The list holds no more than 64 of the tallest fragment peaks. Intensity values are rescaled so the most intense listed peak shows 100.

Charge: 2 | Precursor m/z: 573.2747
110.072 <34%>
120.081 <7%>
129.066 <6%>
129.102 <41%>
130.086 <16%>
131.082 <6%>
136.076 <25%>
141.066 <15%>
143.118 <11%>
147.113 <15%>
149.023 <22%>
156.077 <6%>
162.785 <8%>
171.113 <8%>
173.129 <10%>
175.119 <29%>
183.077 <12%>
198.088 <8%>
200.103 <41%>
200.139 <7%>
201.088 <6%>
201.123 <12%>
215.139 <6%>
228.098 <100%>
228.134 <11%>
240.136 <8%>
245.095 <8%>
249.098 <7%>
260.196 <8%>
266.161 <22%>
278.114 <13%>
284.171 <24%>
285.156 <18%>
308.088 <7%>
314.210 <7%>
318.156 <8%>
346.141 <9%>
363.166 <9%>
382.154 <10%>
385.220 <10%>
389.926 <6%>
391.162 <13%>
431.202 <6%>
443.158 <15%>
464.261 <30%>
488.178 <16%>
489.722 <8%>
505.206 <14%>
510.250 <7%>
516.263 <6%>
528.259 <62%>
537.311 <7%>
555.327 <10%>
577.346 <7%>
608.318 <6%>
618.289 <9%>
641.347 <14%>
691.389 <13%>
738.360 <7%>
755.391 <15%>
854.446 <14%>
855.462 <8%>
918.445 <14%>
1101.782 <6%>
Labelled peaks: 228.10 (b2), 528.26 (y4), 129.10 (y1-H2O), 200.10 (a2), 110.07 (Imm-H), 464.26 (y4-CH4SO), 136.08 (Imm-Y), 284.17 (y2), 266.16 (y2-H2O), 488.18 (b4-NH3), 130.09 (y1-NH3), 755.39 (y6), 147.11 (y1), 641.35 (y5), 505.21 (b4), 854.45 (y7-CH4SO), 918.45 (y7), 278.11 (int. NY), 391.16 (b3), 691.39 (y6-CH4SO), 228.13 (int. NL), 382.15 (int. PM(+15.99)H), 363.17 (a3), 618.29 (b5), 245.10 (int. PM(+15.99)), 577.35 (y5-CH4SO), 738.36 (y6-NH3), 200.14 (int. NL-CO), 510.25 (y4-H2O), 431.20 (y3)
Best candidate: (+26.02)-SNYNLPM(+15.99)HK
Confidence: 85%
Mods: an acetaldehyde adduct on the N-terminus and oxidation on M7; Calculated mass: 1144.5335 Da; Share of listed intensity explained: 65%; Cleavages seen: 7 of 8; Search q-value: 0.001; Protein match: Large ribosomal subunit protein uL4 (RPL4, P36578); Location: 275-283; Taxon: Homo sapiens; Neutral mass: 1144.535 Da; Residues the ladder does not order: S1-N2

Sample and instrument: Sample species: Homo sapiens. The study examines PRMT5, a symmetric arginine dimethyltransferase, and its interacting nuclear and mitochondrial proteins in human cells, and evaluates arginine methylation of these partners. Digested with trypsin. The instrument in this experiment was Orbitrap Exploris 240; ions were fragmented by HCD.